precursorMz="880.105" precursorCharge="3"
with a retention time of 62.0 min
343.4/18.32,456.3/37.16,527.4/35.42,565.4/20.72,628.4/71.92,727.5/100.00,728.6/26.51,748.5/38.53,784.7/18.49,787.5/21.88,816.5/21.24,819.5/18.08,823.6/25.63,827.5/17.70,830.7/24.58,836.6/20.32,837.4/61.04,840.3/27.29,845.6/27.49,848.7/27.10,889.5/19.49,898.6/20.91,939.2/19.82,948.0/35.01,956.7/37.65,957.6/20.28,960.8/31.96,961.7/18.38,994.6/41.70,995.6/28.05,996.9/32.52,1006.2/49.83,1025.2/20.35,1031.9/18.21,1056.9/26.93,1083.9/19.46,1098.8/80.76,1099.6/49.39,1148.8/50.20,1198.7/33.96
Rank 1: ELTVFEEPHNAMMDPAVVTALPAR
Assignment confidence: 90%
Not ruled out: none found
Formula: C116H184N30O36S2
Calculated monoisotopic mass: 2637.2931 Da
Bonds covered: 12 of 23
Protein match: Kinesin (TCDM_02002, V5BN65)
Organism: Trypanosoma cruzi
Order not shown by the fragments: T3-V4, E7-P8, H9-D14, P15-V17, P22-R24
Peaks accounted for:
343.4 → y3+
456.3 → y4+
527.4 → y5+
565.4 → y16+++
628.4 → y6+
727.5 → y7+
728.6 → y7+ iso1
837.4 → y23+++
956.7 → b17++
960.8 → y18++
994.6 → y10+
995.6 → y10+ iso1
1006.2 → b18++
1025.2 → y19++
1056.9 → b19++
1098.8 → y20++
1148.8 → b21++
1198.7 → y22++

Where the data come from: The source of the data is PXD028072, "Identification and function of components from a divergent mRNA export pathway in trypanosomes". Taxonomy: Trypanosoma cruzi Dm28c. Sample conditions: strain: Dm28c; genotype: wild type. Proteins were subjected to digestion with trypsin. Measured on LTQ Orbitrap XL ETD. MS2 resolution: low (0.5 m/z tolerance).